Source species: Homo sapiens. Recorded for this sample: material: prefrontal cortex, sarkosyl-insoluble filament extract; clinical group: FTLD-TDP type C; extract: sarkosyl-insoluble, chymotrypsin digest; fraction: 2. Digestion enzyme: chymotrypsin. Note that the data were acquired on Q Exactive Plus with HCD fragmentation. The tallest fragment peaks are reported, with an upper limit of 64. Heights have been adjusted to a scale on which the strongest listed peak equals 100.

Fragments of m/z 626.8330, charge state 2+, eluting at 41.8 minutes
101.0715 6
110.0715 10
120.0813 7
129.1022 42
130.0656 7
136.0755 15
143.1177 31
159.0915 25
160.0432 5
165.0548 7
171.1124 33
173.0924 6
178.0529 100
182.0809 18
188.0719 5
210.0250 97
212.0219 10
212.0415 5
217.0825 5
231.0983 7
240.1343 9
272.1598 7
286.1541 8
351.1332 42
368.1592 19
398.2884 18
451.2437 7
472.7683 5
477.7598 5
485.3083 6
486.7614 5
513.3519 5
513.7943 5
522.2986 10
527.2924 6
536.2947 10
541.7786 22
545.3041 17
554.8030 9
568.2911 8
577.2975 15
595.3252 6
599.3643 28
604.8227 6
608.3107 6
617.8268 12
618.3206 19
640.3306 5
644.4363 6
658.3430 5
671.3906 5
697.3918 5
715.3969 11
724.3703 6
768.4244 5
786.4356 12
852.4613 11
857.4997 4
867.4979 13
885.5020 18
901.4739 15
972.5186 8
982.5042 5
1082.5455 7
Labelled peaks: 182.0809 (y1), 368.1592 (y2), 595.3252 (y4), 724.3703 (y5), 852.4613 (y6), 1082.5455 (y8), 541.7786 (y8(2+)), 577.2975 (y9(2+)), 171.1124 (b2), 272.1598 (b3), 658.3430 (b6), 786.4356 (b7), 885.5020 (b8), 536.2947 (b9(2+)), 568.2911 (y9-H2O(2+)), 640.3306 (b6-H2O), 768.4244 (b7-H2O), 867.4979 (b8-H2O), 527.2924 (b9-H2O(2+)), 143.1177 (a2), 617.8268 (parent-H2O(2+)), 618.3206 (parent-NH3(2+)), 485.3083 (internal KEKV), 136.0755 (imm(Y)), 159.0915 (imm(W))
Leading candidate: VATEKEKVWY
Confidence: confident, 99%
Competing matches: none
PTMs: none; Elemental formula: C59H89N13O17; Theoretical neutral mass: 1251.6499 Da; Mass error: +1.2 ppm; Bond coverage: 9 of 9; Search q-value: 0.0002; Protein: ATP-dependent RNA helicase DDX1 (DDX1, Q92499); Location: 619-628